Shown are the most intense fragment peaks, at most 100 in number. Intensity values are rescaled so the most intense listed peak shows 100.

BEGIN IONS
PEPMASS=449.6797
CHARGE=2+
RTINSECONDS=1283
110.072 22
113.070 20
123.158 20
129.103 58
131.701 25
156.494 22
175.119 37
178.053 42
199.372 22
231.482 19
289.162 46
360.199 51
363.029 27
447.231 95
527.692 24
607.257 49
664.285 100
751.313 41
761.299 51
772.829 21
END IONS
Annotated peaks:
y1 +R: 175.119
y3 +GG: 289.162
y4 +A: 360.199
y5 +S: 447.231
y6 +C[+57.0215]: 607.257
y7 +G: 664.285
y8 +S: 751.313
Peptide call: M[+15.9949]SGC[+57.0215]SAGGR
Reliability: 0.99
Could also be: none
Modified residues: oxidation on M1 and carbamidomethylation on C4
Cleavages seen: 7 of 8
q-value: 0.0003

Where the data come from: Proteolysis: trypsin. Instrument used: Q Exactive. Fragmentation used: HCD.